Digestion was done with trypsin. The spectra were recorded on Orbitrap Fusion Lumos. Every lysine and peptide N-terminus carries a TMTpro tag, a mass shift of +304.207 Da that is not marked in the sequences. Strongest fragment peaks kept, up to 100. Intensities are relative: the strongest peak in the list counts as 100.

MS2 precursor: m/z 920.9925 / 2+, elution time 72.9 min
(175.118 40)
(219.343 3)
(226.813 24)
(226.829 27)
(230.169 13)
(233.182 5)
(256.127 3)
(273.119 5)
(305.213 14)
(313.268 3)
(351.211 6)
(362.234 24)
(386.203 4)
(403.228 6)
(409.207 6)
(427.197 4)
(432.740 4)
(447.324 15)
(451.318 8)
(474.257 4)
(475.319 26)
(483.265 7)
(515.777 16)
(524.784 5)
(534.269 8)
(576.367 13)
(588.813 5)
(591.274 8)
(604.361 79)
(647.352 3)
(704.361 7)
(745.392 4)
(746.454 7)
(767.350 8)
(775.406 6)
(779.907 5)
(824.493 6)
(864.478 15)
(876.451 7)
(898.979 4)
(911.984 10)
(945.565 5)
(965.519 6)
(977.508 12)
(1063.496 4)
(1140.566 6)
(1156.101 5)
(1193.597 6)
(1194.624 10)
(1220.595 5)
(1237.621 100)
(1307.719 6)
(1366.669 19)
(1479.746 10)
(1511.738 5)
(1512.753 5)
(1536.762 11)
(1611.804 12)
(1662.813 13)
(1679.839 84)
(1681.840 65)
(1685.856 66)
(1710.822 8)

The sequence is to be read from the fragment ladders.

Precursor m/z = 920.9925, charge = 2+, neutral mass = 1839.970 Da.

y series read C-terminus first; origin at water plus a proton (19.018):
y1 175.118: +156.100 = R
y3 403.228: +228.110 = a gap (could be D + L/I, or E + V, or M + P, in either order)
y4 534.269: +131.041 = M
y5 647.352: +113.083 = L/I
y6 775.406: +128.054 = Q
y7 876.451: +101.045 = T
y8 977.508: +101.057 = T
y9 1140.566: +163.058 = Y
y10 1237.621: +97.055 = P
y11 1366.669: +129.048 = E
y12 1479.746: +113.077 = L/I
What is left from the last y ion to MH+: 361.23 = G with the terminal +304.21

The b ions, taken from the N-terminus, build up from a proton (1.007):
b1 362.234: +361.227 = G with the terminal +304.21
b2 475.319: +113.085 = L/I
b3 604.361: +129.042 = E
b5 864.478: +260.117 = a gap (could be L/I + M(+15.99), or P + Y, in either order)
b6 965.519: +101.041 = T
b8 1194.624: +229.105 = a gap (could be Q + T, in either order)
b9 1307.719: +113.095 = L/I

Sequence with mass gaps: GLEPYTTQLM[228.110]R. L = Leu or Ile.

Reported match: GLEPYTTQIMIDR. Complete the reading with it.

228.110 = ID (calculated 228.111)
The whole peptide comes to 1839.973 Da, against 1839.970 measured.

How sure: secure, 99%
Matched peaks: y1 175.118, y3 403.228, y4 534.269, y5 647.352, y6 775.406, y7 876.451, y8 977.508, y9 1140.566, y10 1237.621, y11 1366.669, y12 1479.746, b1 362.234, b2 475.319, b3 604.361, b5 864.478, b6 965.519, b8 1194.624, b9 1307.719, y2-NH3 273.119, y3-NH3 386.203, y10-NH3 1220.595, a2 447.324, a3 576.367, precursor-H2O++ 911.984, internal-PYTTQ 591.274, internal-PYTTQI 704.361, tag ion 305.213